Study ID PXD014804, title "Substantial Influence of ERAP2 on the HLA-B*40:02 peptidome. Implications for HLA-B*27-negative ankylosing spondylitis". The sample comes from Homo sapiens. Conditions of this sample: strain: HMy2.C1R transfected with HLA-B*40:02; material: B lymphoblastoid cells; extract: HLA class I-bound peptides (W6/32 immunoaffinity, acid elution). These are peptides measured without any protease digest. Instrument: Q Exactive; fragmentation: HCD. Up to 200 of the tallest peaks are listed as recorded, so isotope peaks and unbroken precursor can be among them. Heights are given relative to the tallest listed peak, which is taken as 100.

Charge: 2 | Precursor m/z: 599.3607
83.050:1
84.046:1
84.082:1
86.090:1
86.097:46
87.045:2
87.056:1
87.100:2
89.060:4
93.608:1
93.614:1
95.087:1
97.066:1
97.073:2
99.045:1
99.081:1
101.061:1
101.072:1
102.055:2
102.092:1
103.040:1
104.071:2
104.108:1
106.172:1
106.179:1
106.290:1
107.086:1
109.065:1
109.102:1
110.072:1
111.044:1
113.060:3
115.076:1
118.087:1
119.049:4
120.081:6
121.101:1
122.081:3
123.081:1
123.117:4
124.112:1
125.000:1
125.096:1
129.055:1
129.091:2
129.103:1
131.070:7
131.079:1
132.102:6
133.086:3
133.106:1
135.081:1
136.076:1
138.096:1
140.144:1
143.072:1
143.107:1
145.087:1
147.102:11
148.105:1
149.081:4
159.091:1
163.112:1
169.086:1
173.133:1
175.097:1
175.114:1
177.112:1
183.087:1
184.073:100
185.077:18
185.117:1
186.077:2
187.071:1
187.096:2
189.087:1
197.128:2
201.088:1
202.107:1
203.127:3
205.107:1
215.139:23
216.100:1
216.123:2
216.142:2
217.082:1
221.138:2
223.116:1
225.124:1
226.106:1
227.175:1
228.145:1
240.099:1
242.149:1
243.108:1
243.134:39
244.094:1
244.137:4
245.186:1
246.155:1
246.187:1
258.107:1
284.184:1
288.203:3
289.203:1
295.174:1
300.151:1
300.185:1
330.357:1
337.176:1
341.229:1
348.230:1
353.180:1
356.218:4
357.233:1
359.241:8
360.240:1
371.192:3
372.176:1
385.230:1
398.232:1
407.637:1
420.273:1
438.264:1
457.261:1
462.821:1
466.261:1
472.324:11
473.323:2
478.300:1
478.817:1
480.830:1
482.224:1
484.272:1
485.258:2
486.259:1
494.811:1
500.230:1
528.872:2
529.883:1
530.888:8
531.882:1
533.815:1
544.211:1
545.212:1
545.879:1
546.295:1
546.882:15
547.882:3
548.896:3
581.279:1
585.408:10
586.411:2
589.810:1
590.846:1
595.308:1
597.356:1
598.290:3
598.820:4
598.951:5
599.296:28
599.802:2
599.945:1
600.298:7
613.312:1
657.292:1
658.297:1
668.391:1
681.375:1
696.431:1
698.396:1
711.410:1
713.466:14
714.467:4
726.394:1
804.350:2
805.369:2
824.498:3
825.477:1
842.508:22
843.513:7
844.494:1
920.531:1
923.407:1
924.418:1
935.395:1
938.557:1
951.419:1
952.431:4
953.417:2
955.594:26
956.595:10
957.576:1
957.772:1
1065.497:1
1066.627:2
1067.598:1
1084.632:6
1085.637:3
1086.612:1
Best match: IEIEQLLARL, 90%
PTMs: none
Calculated mass: 1196.7129 Da
Explained intensity: 45%
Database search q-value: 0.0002
Protein: Golgi SNAP receptor complex member 1 (GOSR1, O95249)
Position in protein: 72-81
Precursor neutral mass: 1196.707 Da
Ion assignments:
86.097: L/I immonium
243.134: b_2
955.594: y_8
215.139: a_2
842.508: y_7
713.466: y_6
472.324: y_4
956.595: y_8 M+1
585.408: y_5
359.241: y_3
843.513: y_7 M+1
132.102: y_1
1084.632: y_9
244.137: b_2 M+1
714.467: y_6 M+1
356.218: b_3
824.498: y_7-H2O
288.203: y_2
1085.637: y_9 M+1
371.192: int. IEQ
102.055: E immonium
87.100: L/I immonium M+1
586.411: y_5 M+1
1066.627: b_9
216.142: a_2 M+1
485.258: b_4
473.323: y_4 M+1
353.180: int. IEQ-H2O
825.477: y_7-NH3
101.072: Q immonium
225.124: b_2-H2O
84.046: E-H2O immonium
258.107: int. EQ
595.308: b_5-H2O
360.240: y_3 M+1
240.099: int. EQ-H2O
372.176: int. EIE
478.300: y_8++
228.145: int. AR
486.259: b_4 M+1
590.846: precursor-NH3++
533.815: b_9++
357.233: y_6++
341.229: y_3-H2O
227.175: int. LL
242.149: int. QL
133.106: y_1 M+1